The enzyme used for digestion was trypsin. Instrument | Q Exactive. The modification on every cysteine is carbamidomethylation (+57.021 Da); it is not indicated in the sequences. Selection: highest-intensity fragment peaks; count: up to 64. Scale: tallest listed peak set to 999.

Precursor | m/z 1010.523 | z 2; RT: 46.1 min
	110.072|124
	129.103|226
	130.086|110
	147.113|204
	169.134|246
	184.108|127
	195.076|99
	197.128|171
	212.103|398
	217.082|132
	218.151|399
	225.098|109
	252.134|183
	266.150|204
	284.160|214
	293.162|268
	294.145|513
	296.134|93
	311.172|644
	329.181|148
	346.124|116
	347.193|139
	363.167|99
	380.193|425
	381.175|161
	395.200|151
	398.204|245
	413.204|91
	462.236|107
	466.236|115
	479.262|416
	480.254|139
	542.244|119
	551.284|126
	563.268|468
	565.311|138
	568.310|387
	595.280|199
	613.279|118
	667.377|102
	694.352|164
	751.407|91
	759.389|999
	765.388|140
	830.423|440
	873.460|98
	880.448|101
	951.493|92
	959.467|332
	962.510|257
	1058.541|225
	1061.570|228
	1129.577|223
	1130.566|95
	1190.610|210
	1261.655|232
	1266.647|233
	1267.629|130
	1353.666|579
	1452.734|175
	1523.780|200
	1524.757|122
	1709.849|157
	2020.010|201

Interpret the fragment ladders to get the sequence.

Precursor m/z = 1010.523, charge = 2+, neutral mass = 2019.031 Da.

The y ions, taken from the C-terminus, build up from water plus a proton (19.018):
y1 147.113: +128.095 = K
y2 218.151: +71.038 = A
y3 347.193: +129.042 = E
y5 563.268: +216.075 = perhaps D + T, or E + S (order unknown)
y7 759.389: +196.121 = perhaps P + V (order unknown)
y8 830.423: +71.034 = A
y9 959.467: +129.044 = E
y10 1058.541: +99.074 = V
y11 1129.577: +71.036 = A
y13 1353.666: +224.089 = perhaps H + S (order unknown)
y14 1452.734: +99.068 = V
y15 1523.780: +71.046 = A
Between the last y ion and the whole peptide (MH+): 496.26 = an unread stretch

Stepping through the b ions from the N-terminus, beginning from a proton (1.007):
b2 212.103: +211.096 = perhaps N + P (order unknown)
b3 311.172: +99.069 = V
b4 398.204: +87.032 = S
b6 568.310: +170.106 = perhaps A + V, or G + L/I (order unknown)
b7 667.377: +99.067 = V
b(n) 962.510: +295.133 = an unread stretch
b(n) 1061.570: +99.060 = V
b(n) 1190.610: +129.040 = E
b(n) 1261.655: +71.045 = A

Given the precursor mass, the b ion at 398.204 and the y ion at 1523.780 break bonds that are 99.06 apart: V

Together the steps give (211.096 Da)VSVAV(224.089 Da)AVEA(196.121 Da)(216.075 Da)EAK, with each open stretch written as its mass.

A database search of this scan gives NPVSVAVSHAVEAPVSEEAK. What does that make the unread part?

- NP: calculated 211.096, observed 211.096
- SH: calculated 224.091, observed 224.089
- PV: calculated 196.121, observed 196.121
- SE: calculated 216.075, observed 216.075
Calculated mass 2019.027 Da; observed 2019.031 Da.

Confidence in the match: high
Peak assignments: 110.072 is H immonium; 129.103 is y1-H2O; 130.086 is y1-NH3; 147.113 is y1; 169.134 is internal PV-CO; 184.108 is a2; 195.076 is b2-NH3; 197.128 is internal PV; 212.103 is b2; 217.082 is internal SE; 218.151 is y2; 225.098 is internal SH; 266.150 is internal PVS-H2O; 284.160 is internal PVS; 293.162 is b3-H2O; 294.145 is b3-NH3; 296.134 is internal SHA; 311.172 is b3; 329.181 is y3-H2O; 346.124 is internal SEE; 347.193 is y3; 380.193 is b4-H2O; 381.175 is b4-NH3; 398.204 is b4; 413.204 is internal PVSE; 479.262 is b5-H2O; 542.244 is internal PVSEE; 551.284 is b6-NH3; 563.268 is y5; 568.310 is b6; 613.279 is internal PVSEEA; 667.377 is b7; 759.389 is y7; 830.423 is y8; 873.460 is b9-H2O; 959.467 is y9; 962.510 is b10; 1058.541 is y10; 1061.570 is b11; 1129.577 is y11; 1190.610 is b12; 1261.655 is b13; 1353.666 is y13; 1452.734 is y14; 1523.780 is y15